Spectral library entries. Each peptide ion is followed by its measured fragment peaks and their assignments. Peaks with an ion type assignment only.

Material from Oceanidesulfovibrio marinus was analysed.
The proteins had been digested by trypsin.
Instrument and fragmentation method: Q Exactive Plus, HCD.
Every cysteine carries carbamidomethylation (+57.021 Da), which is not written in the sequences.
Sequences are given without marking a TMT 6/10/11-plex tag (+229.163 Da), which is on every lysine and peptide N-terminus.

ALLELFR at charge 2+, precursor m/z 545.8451
102.055 11 imm(E)
112.087 10 imm(R-NH3)
120.081 64 imm(F)
158.092 18 y1-NH3+
175.119 100 y1+
230.170 55 whole tag
233.164 6 int LF-CO
261.158 6 int LF
273.212 11 a1+
301.207 23 b1+
305.160 29 y2-NH3+
322.186 6 y2+
386.295 4 a2+
414.291 16 b2+
418.244 6 y3-NH3+
435.271 36 y3+
527.375 21 b3+
536.839 7 prec-H2O++
564.312 6 y4+
628.417 6 a4+
656.417 84 b4+
677.394 8 y5+
741.503 5 a5+
769.502 48 b5+
790.479 13 y6+
916.563 9 b6+
Probability: 0.99